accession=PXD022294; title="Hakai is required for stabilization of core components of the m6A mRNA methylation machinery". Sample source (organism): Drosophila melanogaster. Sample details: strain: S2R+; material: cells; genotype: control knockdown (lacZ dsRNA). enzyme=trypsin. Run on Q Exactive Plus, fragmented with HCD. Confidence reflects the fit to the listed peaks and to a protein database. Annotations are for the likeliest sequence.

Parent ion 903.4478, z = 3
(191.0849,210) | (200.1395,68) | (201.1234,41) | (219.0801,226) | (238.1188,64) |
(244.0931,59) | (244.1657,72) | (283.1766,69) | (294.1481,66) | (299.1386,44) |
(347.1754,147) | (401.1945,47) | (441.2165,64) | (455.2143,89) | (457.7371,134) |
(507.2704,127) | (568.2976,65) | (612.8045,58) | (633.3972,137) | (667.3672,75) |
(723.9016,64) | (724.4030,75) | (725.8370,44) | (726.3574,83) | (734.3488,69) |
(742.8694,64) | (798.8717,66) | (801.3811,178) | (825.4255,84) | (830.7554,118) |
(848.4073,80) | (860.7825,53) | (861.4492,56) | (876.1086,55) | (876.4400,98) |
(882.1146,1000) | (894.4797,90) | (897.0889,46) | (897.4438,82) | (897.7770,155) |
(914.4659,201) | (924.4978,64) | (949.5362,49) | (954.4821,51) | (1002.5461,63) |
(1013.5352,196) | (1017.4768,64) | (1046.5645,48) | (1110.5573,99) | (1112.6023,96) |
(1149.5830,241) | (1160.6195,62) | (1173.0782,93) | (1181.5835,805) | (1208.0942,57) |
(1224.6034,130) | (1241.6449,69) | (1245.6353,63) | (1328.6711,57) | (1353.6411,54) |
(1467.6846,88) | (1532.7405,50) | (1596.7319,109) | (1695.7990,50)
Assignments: 294.1481 y2; 441.2165 y3; 726.3574 y5; 825.4255 y6; 924.4978 y7; 1110.5573 y9; 1224.6034 y10; 612.8045 y10++; 1353.6411 y11; 1467.6846 y12; 734.3488 y12++; 1596.7319 y13; 798.8717 y13++; 1695.7990 y14; 848.4073 y14++; 954.4821 y16++; 1181.5835 y20++; 1245.6353 y21++; 830.7554 y21+++; 219.0801 b2; 347.1754 b3; 801.3811 b7; 401.1945 b7++; 914.4659 b8; 457.7371 b8++; 1013.5352 b9; 507.2704 b9++; 1112.6023 b10; 1241.6449 b11; 742.8694 b13++; 1208.0942 b21++; 1046.5645 y9-CH4SO; 725.8370 y12-NH3++; 1532.7405 y13-CH4SO; 1149.5830 y20-CH4SO++; 1173.0782 y20-NH3++; 283.1766 b3-CH4SO; 949.5362 b9-CH4SO; 191.0849 a2; 882.1146 precursor-CH4SO+++; 897.4438 precursor-H2O+++; 897.7770 precursor-NH3+++; 200.1395 internal-AK; 244.0931 internal-EN; 455.2143 internal-PEEV; 568.2976 internal-PEEVL; 667.3672 internal-PEEVLV
Candidate sequences:
#1 M(+15.99)AKPEEVLVVENENGEVVREFM(+15.99)K	0.99
Calculated monoisotopic mass: 2707.3197 Da; Error: +0.7 ppm; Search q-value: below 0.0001; Precursor neutral mass: 2707.322 Da; Order not fixed by the main ion series: M1-A2, P4-V7, G15-E16, R19-E20, M22-K23